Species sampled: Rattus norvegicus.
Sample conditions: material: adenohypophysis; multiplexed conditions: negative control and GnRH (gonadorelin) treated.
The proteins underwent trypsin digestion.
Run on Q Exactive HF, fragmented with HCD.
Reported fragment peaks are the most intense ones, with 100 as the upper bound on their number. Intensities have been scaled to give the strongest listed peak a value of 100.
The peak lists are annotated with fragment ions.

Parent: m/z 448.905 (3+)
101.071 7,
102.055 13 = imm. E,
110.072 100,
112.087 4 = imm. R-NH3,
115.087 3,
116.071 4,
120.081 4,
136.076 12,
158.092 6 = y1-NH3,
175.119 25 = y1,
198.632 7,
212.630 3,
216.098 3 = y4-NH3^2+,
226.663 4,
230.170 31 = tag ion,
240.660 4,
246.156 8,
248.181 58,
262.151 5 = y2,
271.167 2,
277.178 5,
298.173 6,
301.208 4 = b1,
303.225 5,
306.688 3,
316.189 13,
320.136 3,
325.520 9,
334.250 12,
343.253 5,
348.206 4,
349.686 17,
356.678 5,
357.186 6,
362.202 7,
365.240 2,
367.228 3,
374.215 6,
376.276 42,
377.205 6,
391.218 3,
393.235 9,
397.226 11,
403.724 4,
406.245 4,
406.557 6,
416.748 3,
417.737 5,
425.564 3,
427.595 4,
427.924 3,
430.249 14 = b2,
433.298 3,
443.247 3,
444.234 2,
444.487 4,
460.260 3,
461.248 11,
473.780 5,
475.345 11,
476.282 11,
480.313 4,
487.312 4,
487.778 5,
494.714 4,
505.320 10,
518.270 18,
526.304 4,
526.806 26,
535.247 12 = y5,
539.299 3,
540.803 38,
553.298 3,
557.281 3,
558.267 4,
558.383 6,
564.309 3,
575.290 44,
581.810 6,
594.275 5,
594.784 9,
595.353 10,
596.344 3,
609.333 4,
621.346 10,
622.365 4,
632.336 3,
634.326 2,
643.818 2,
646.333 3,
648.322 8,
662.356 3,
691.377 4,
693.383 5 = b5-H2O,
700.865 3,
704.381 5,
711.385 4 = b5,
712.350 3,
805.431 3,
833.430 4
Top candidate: [TMT6plex]-AEPPSVSGESR
Match confidence: fairly confident, 90%
Modifications: a TMT 6/10/11-plex tag on the N-terminus
Theoretical neutral mass: 1343.6884 Da
Cleavages seen: 6 of 10
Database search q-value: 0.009
Protein: Paternally-expressed gene 3 protein (Peg3, A0A8I5Y6D0)
Location: 868-878
Organism: Rattus norvegicus
Order not fixed by the main ion series: P3-S5, S7-E9